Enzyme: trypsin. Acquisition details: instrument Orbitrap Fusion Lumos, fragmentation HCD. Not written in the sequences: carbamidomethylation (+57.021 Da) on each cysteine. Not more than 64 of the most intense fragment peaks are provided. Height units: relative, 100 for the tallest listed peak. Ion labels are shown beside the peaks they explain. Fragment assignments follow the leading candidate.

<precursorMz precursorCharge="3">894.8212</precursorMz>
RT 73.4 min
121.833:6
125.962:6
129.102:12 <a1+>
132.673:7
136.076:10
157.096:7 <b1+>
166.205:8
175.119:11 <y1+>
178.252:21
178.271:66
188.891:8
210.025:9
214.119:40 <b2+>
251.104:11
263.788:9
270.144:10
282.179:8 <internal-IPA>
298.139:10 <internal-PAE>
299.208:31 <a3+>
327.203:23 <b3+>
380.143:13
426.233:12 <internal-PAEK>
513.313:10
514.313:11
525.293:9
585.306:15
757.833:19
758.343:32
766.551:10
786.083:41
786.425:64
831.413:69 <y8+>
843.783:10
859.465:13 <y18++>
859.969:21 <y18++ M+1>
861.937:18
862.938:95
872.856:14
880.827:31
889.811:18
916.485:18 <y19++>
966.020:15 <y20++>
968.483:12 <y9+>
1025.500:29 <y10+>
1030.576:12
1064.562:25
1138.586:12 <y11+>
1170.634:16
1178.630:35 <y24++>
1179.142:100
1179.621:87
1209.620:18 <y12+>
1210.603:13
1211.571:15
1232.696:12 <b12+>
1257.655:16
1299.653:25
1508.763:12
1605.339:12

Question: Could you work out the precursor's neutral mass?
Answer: 2681.442 Da [(m/z − 1.00728) × 3].

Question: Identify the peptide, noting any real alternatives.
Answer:
  [+43.0058]-LGIPAEKVNPLGGAIALGHPLGCTGAR (fairly high)